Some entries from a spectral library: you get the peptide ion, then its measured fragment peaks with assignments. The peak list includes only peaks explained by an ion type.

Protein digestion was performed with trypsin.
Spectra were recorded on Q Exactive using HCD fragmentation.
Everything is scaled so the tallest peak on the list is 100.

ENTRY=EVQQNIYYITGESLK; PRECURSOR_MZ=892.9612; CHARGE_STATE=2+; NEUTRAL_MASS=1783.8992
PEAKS
mass=129.102, height=8.1 "y1-18"
mass=130.086, height=5.9 "y1-17"
mass=136.076, height=8.8 "imm. Y"
mass=147.112, height=14.1 "y1"
mass=200.139, height=6.4 "internal-VQ-28"
mass=201.123, height=48.0 "a2"
mass=211.107, height=29.1 "b2-18"
mass=228.134, height=18.3 "internal-VQ"
mass=229.118, height=6.9 "b2"
mass=243.109, height=15.1 "internal-QN"
mass=257.124, height=25.7 "internal-QQ"
mass=260.197, height=6.7 "y2"
mass=327.133, height=7.4 "internal-YY"
mass=339.165, height=53.5 "b3-18"
mass=347.228, height=32.0 "y3"
mass=356.191, height=18.9 "internal-VQQ"
mass=357.177, height=16.5 "b3"
mass=371.168, height=11.3 "internal-QQN"
mass=391.199, height=6.2 "internal-NIY"
mass=440.219, height=9.7 "internal-IYY"
mass=467.225, height=26.0 "b4-18"
mass=476.269, height=8.5 "y4"
mass=484.249, height=6.3 "internal-QQNI"
mass=485.235, height=6.4 "b4"
mass=533.292, height=39.9 "y5"
mass=554.257, height=8.5 "internal-NIYY"
mass=581.266, height=19.8 "b5-18"
mass=582.253, height=12.1 "b5-17"
mass=599.278, height=8.4 "b5"
mass=634.340, height=75.1 "y6"
mass=694.352, height=21.6 "b6-18"
mass=712.365, height=8.7 "b6"
mass=747.424, height=43.2 "y7"
mass=769.894, height=10.9 "y13-18(2+)"
mass=770.391, height=13.8 "y13-17(2+)"
mass=910.487, height=63.3 "y8"
mass=1055.533, height=5.8 "y9-18"
mass=1073.549, height=100.0 "y9"
mass=1186.634, height=21.0 "y10"
mass=1300.678, height=28.9 "y11"
mass=1411.711, height=9.5 "y12-17"
mass=1428.728, height=13.3 "y12"
How sure: 99%

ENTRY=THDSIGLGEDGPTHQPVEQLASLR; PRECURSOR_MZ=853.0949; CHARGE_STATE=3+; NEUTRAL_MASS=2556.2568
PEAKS
mass=110.072, height=29.3 "imm. H"
mass=175.119, height=12.8 "y1"
mass=198.123, height=5.3 "internal-QP-28"
mass=211.118, height=7.1 "a2"
mass=221.102, height=5.2 "b2-18"
mass=226.118, height=16.7 "internal-QP"
mass=239.113, height=80.7 "b2"
mass=253.092, height=6.6 "internal-HD"
mass=336.126, height=5.0 "b3-18"
mass=354.140, height=20.8 "b3"
mass=375.234, height=5.2 "y3"
mass=423.160, height=8.0 "b4-18"
mass=441.172, height=17.9 "b4"
mass=446.271, height=5.1 "y4"
mass=454.228, height=7.9 "internal-QPVE"
mass=526.260, height=7.4 "a5"
mass=536.242, height=15.5 "b5-18"
mass=554.252, height=8.1 "b5"
mass=561.813, height=5.5 "y10-18(2+)"
mass=687.411, height=9.1 "y6"
mass=709.323, height=5.0 "b14(2+)"
mass=724.360, height=8.2 "b7"
mass=758.400, height=7.7 "y14-17(2+)"
mass=766.910, height=27.2 "y14(2+)"
mass=773.339, height=8.4 "b15(2+)"
mass=816.453, height=8.7 "y7"
mass=824.419, height=7.6 "y15(2+)"
mass=917.456, height=19.4 "y17(2+)"
mass=993.499, height=5.4 "y19-18(2+)"
mass=993.986, height=7.1 "y19-17(2+)"
mass=1002.503, height=28.3 "y19(2+)"
mass=1012.577, height=100.0 "y9"
mass=1025.444, height=6.8 "b10"
mass=1102.569, height=17.6 "y21(2+)"
mass=1123.596, height=7.4 "y10-17"
mass=1140.636, height=18.2 "y10"
mass=1151.572, height=11.1 "y22-17(2+)"
mass=1160.081, height=28.1 "y22(2+)"
mass=1277.691, height=7.8 "y11"
How sure: 99%

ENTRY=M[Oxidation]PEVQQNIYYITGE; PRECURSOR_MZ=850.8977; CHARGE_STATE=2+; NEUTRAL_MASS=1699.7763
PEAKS
mass=131.081, height=4.0 "internal-TG-28"
mass=136.075, height=100.0 "imm. Y"
mass=148.060, height=23.9 "y1"
mass=159.076, height=15.6 "internal-TG"
mass=181.097, height=3.1 "b2-64"
mass=187.071, height=5.3 "y2-18"
mass=187.144, height=5.5 "internal-IT-28"
mass=205.081, height=20.0 "y2"
mass=215.138, height=13.1 "internal-IT"
mass=227.102, height=3.0 "internal-PE"
mass=245.095, height=5.0 "b2"
mass=249.159, height=8.3 "internal-IY-28"
mass=277.154, height=7.1 "internal-IY"
mass=299.138, height=7.7 "internal-YY-28"
mass=306.128, height=27.5 "y3"
mass=326.170, height=2.8 "internal-PEV"
mass=327.134, height=7.0 "internal-YY"
mass=356.191, height=2.8 "internal-VQQ"
mass=360.191, height=3.0 "internal-YIT-18"
mass=374.138, height=4.0 "b3"
mass=378.202, height=5.7 "internal-YIT"
mass=419.212, height=4.2 "y4"
mass=445.210, height=2.9 "a4"
mass=473.207, height=5.7 "b4"
mass=582.284, height=4.6 "internal-PEVQQ"
mass=601.264, height=8.0 "b5"
mass=696.331, height=2.8 "internal-PEVQQN"
mass=779.368, height=4.0 "b7-64"
mass=826.340, height=3.1 "b7-17"
mass=843.364, height=22.8 "b7"
mass=892.445, height=6.3 "b8-64"
mass=939.428, height=6.5 "b8-17"
mass=956.448, height=33.2 "b8"
mass=1055.508, height=3.4 "b9-64"
mass=1101.500, height=3.7 "b9-18"
mass=1119.514, height=17.5 "b9"
mass=1282.572, height=4.1 "b10"
How sure: 98%

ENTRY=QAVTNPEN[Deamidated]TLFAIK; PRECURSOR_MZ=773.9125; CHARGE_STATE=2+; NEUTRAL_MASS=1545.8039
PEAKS
mass=120.081, height=26.8 "imm. F"
mass=129.102, height=23.0 "y1-18"
mass=130.087, height=18.9 "y1-17"
mass=147.113, height=28.2 "y1"
mass=172.107, height=31.6 "a2"
mass=182.093, height=35.2 "b2-18"
mass=183.076, height=13.8 "b2-17"
mass=183.113, height=10.7 "internal-VT-18"
mass=198.088, height=15.5 "internal-TN-18"
mass=199.108, height=7.5 "internal-PE-28"
mass=200.103, height=72.8 "b2"
mass=201.124, height=11.0 "internal-VT"
mass=215.139, height=8.7 "internal-TL"
mass=216.098, height=16.3 "internal-TN"
mass=227.102, height=9.3 "internal-PE"
mass=260.198, height=16.0 "y2"
mass=281.159, height=21.5 "b3-18"
mass=282.143, height=26.1 "b3-17"
mass=299.171, height=66.2 "b3"
mass=331.233, height=18.6 "y3"
mass=383.193, height=20.1 "b4-17"
mass=443.178, height=15.4 "internal-PEN[Deamidated]T"
mass=478.302, height=16.2 "y4"
mass=496.246, height=13.0 "b5-18"
mass=517.284, height=23.0 "y9(2+)"
mass=591.385, height=16.3 "y5"
mass=692.434, height=37.3 "y6"
mass=703.324, height=9.3 "internal-PEN[Deamidated]TLF"
mass=764.899, height=9.6 "prec-18(2+)"
mass=765.395, height=14.1 "prec-17(2+)"
mass=807.459, height=44.4 "y7"
mass=936.511, height=11.7 "y8"
mass=1033.553, height=100.0 "y9"
mass=1248.655, height=21.6 "y11"
mass=1347.705, height=9.5 "y12"
How sure: 99%

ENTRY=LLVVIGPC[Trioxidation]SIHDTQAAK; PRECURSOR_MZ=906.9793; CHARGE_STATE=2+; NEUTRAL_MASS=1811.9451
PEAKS
mass=110.072, height=6.1 "imm. H"
mass=129.102, height=7.4 "y1-18"
mass=130.087, height=8.1 "y1-17"
mass=147.112, height=24.5 "y1"
mass=171.149, height=7.4 "internal-VV-28"
mass=185.164, height=14.3 "internal-LV-28"
mass=199.144, height=10.7 "internal-VV"
mass=199.180, height=30.8 "a2"
mass=200.104, height=3.9 "internal-QA"
mass=213.160, height=14.1 "internal-LV"
mass=218.149, height=17.3 "y2"
mass=227.175, height=100.0 "b2"
mass=270.180, height=4.7 "internal-VIG"
mass=289.186, height=12.1 "y3"
mass=312.228, height=19.8 "internal-LVV"
mass=326.243, height=95.5 "b3"
mass=369.249, height=5.3 "internal-VVIG"
mass=397.316, height=14.9 "a4"
mass=417.245, height=9.6 "y4"
mass=425.312, height=34.4 "b4"
mass=485.749, height=4.3 "y9(2+)"
mass=518.292, height=21.2 "y5"
mass=538.394, height=4.1 "b5"
mass=561.246, height=8.1 "y10(2+)"
mass=609.773, height=13.3 "y11(2+)"
mass=633.320, height=27.8 "y6"
mass=638.288, height=27.6 "y12(2+)"
mass=694.827, height=19.5 "y13(2+)"
mass=770.378, height=62.1 "y7"
mass=883.462, height=22.9 "y8"
mass=970.489, height=22.7 "y9"
mass=1121.480, height=14.4 "y10"
mass=1218.535, height=13.4 "y11"
mass=1275.561, height=23.1 "y12"
mass=1388.635, height=11.9 "y13"
How sure: 90%